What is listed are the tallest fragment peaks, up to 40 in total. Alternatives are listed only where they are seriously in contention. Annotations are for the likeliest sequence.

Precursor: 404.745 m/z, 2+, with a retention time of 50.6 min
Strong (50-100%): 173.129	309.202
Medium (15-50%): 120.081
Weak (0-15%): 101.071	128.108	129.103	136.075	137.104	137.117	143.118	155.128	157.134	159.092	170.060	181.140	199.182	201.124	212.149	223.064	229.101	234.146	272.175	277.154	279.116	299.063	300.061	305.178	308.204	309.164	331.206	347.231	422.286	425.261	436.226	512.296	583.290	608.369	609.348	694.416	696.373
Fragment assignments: y1-H2O at 137.117 | y1 at 155.128 | imm(W) at 159.092 | a2 at 173.129 | b2 at 201.124 | y2 at 212.149 | y3 at 309.202 | y4 at 422.286 | y5 at 608.369
Leading candidate: TVWLPGK[Label:13C(6)15N(2)]
Chance of being right: 99%
Elemental formula: C33[13C]6H61N7[15N]2O9
Calculated mass: 807.4734 Da
Explained intensity: 55%
Bond coverage: 5 of 6
Source protein: Protein transport protein Sec16A (SEC16A, O15027)
Residues: 1566-1572
Organism: Homo sapiens
Neutral mass: 807.475 Da

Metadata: The sample analysed here came from Homo sapiens. For digestion, trypsin was used. These are HCD spectra acquired on Q Exactive.